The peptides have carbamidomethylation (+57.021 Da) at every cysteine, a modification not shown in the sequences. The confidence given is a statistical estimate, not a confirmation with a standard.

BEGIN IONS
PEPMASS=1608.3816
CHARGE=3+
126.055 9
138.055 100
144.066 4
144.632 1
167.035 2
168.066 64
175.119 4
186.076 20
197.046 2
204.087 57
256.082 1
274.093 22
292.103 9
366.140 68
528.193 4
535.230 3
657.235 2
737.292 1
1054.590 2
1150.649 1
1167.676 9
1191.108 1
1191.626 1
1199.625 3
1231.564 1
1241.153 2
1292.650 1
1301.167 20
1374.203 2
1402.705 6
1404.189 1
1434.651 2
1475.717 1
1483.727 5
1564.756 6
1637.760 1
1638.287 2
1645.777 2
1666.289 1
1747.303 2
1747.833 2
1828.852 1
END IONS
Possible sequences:
1. KIESINQQLLPLGN(HexNAc5Hex6Fuc1NeuAc1)ISDNMDR (prob. 90%)
Molecular formula: C194H324N36O102S
Explained intensity: 92%
Bonds covered: 5 of 20
Protein: Laminin subunit alpha-3 (LAMA3, Q16787)
Protein positions: 2352-2372
Measured neutral mass: 4822.123 Da
Residues the ladder does not order: K1-L9, P11-I15, S16-D17, N18-D20
Annotation: 175.12 y1; 535.23 y4; 737.29 y6; 1054.59 b9; 1167.68 b10; 1150.65 b10-NH3; 138.06 oxonium HexNAc fragment; 144.07 oxonium HexNAc fragment; 168.07 oxonium HexNAc-2H2O; 186.08 oxonium HexNAc-H2O; 204.09 oxonium HexNAc; 274.09 oxonium NeuAc-H2O; 292.10 oxonium NeuAc; 366.14 oxonium HexHexNAc; 528.19 oxonium Hex2HexNAc; 657.24 oxonium HexHexNAcNeuAc; 1199.63 Y0++; 1301.17 Y1++; 1374.20 Y1+Fuc++; 1402.71 Y2++; 1483.73 Y3++; 1564.76 Y4++; 1645.78 Y5++

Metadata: The sample was taken from Homo sapiens. Experimental condition: material: integrin adhesion complexes from keratinocytes; time: 72 h culture; extract: DTBP-crosslinked integrin adhesion complex isolation, in-gel trypsin digestion. For digestion, trypsin was used. The peptides were measured on Q Exactive HF.